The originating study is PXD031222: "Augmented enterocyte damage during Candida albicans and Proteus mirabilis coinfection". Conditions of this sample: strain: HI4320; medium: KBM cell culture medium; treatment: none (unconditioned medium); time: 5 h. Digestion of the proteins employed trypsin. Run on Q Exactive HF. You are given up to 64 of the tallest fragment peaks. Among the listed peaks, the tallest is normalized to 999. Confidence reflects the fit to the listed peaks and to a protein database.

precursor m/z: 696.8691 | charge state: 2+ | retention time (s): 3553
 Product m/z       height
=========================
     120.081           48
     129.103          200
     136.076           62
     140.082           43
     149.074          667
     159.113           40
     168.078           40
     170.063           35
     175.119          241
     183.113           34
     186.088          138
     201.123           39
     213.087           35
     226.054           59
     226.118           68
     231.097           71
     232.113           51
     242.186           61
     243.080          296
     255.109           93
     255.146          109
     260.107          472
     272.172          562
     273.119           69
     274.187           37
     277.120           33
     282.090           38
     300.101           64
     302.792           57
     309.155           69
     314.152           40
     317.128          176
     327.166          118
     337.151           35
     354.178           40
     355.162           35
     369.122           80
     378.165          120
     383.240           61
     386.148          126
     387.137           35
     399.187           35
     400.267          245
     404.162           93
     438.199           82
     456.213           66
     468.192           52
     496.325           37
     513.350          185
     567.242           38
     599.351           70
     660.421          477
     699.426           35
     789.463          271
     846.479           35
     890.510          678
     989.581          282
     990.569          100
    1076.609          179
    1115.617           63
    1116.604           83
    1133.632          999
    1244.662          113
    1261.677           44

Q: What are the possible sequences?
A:
1. MQGSVTEFLKPR (prob. 99%)

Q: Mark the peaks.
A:
| m/z | ion |
|---|---|
| 120.081 | F immonium |
| 175.119 | y_1+ |
| 183.113 | VT-H2O internal |
| 186.088 | QG internal |
| 201.123 | VT internal |
| 213.087 | TE-H2O internal |
| 231.097 | TE internal |
| 232.113 | a_2+ |
| 242.186 | LK internal |
| 243.080 | b_2-NH3+ |
| 255.109 | QGS-H2O internal |
| 255.146 | y_2-NH3+ |
| 260.107 | b_2+ |
| 272.172 | y_2+ |
| 273.119 | QGS internal |
| 277.120 | EF internal |
| 300.101 | b_3-NH3+ |
| 317.128 | b_3+ |
| 378.165 | TEF internal |
| 383.240 | y_3-NH3+ |
| 386.148 | b_4-H2O+ |
| 387.137 | b_4-NH3+ |
| 400.267 | y_3+ |
| 404.162 | b_4+ |
| 496.325 | y_4-NH3+ |
| 513.350 | y_4+ |
| 660.421 | y_5+ |
| 789.463 | y_6+ |
| 890.510 | y_7+ |
| 989.581 | y_8+ |
| 1076.609 | y_9+ |
| 1115.617 | y_10-H2O+ |
| 1116.604 | y_10-NH3+ |
| 1133.632 | y_10+ |
| 1244.662 | y_11-NH3+ |

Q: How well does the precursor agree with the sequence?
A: The m/z should be 696.8688 in theory, so the error is +0.4 ppm.